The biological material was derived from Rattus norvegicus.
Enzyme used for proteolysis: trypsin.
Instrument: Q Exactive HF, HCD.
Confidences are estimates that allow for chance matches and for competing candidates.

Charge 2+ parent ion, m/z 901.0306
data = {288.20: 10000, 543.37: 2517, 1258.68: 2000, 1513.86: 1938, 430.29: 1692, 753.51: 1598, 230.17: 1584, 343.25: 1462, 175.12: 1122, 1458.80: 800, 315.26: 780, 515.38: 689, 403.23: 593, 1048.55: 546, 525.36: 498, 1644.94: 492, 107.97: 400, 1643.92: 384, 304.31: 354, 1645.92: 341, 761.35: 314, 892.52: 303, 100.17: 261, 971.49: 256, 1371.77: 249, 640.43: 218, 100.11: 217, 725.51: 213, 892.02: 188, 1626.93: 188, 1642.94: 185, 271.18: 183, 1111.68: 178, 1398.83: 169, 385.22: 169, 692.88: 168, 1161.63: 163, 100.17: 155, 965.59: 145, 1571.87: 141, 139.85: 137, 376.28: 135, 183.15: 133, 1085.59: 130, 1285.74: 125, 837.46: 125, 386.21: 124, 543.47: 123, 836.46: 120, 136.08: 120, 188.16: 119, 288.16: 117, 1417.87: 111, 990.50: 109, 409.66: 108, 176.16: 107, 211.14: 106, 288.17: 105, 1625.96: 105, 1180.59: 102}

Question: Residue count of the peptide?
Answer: Number of residues: 14.

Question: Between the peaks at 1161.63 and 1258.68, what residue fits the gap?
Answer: Taking the difference yields 97.05, in agreement with proline (P), residue mass 97.05.

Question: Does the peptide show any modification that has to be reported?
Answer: Yes. Modification list: a TMT 6/10/11-plex tag on the N-terminus and deamidation on N12.

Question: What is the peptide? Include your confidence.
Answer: (tmt)-ISLPLPNFSSLN(deam)LR, 99%

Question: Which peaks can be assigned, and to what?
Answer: y1 175.12 | y2 288.20 | y3 403.23 | y7 837.46 | y9 1048.55 | y10 1161.63 | y11 1258.68 | y12 1371.77 | y13 1458.80 | b1 343.25 | b2 430.29 | b3 543.37 | b4 640.43 | b5 753.51 | b8 1111.68 | b10 1285.74 | b11 1398.83 | b12 1513.86 | b13 1626.93 | y2-NH3 271.18 | y3-H2O 385.22 | b3-H2O 525.36 | a1 315.26 | a3 515.38 | a5 725.51 | precursor-H2O++ 892.02 | precursor-NH3++ 892.52 | int LP-CO 183.15 | int LP 211.14 | intact tag 230.17

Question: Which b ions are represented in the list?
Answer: b1, b2, b3, b4, b5, b8, b10, b11, b12 and b13.

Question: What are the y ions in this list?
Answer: y1, y2, y3, y7, y9, y10, y11, y12 and y13.